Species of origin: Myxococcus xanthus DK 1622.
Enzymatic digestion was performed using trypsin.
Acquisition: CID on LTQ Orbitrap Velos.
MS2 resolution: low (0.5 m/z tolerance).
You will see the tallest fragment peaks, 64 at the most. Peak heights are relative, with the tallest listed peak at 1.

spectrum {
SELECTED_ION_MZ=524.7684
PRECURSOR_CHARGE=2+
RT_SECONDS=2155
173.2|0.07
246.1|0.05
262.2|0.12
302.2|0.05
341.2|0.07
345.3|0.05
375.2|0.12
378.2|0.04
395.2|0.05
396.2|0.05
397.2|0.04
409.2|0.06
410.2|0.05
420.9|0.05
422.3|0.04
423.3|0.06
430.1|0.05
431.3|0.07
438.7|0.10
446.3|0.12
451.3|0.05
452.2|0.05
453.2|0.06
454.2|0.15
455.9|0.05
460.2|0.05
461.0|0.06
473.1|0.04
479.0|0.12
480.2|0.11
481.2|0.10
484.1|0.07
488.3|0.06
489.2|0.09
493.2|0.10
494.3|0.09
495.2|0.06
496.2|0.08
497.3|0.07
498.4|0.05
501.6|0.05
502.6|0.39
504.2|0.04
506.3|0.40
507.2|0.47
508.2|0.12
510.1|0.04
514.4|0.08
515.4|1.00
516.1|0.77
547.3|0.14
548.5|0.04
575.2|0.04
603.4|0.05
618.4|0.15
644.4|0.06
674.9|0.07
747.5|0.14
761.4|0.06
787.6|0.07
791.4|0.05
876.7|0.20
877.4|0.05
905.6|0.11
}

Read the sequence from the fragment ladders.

From precursor m/z 524.7684 and charge 2+, the neutral mass comes to 1047.522 Da.

y ions: C-terminus first, starting mass water plus a proton (19.018):
y2 262.2: +243.2 = a gap consistent with D + K/Q, or E + N, or G + W, or R + S
y3 375.2: +113.0 = L/I
y4 446.3: +71.1 = A
y5 547.3: +101.0 = T
y6 618.4: +71.1 = A
y7 747.5: +129.1 = E
y8 876.7: +129.2 = E
What remains between the final y ion and the whole peptide (MH+)? 171.8 = a gap consistent with A + T, or D + G

b series read N-terminus first; origin at a proton (1.007):
b2 173.2: +172.2 = a gap consistent with A + T, or D + G
b3 302.2: +129.0 = E
b4 431.3: +129.1 = E
b6 603.4: +172.1 = a gap consistent with A + T, or D + G

Together the steps give (172.2 Da)EEATAL(243.2 Da), with each open stretch written as its mass. Leu and Ile weigh the same, so both are written L.

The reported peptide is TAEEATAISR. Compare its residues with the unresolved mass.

Gap 172.2 -> TA (172.085)
Gap 243.2 -> SR (243.133)
Its calculated mass is 1047.520 Da, and the precursor gives 1047.522.

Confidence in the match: confident
Identified fragments: 173.2 b2, 262.2 y2, 302.2 b3, 375.2 y3, 431.3 b4, 438.7 y8^2, 446.3 y4, 515.4 parent-H2O^2, 547.3 y5, 548.5 y5 M+1, 603.4 b6, 618.4 y6, 747.5 y7, 876.7 y8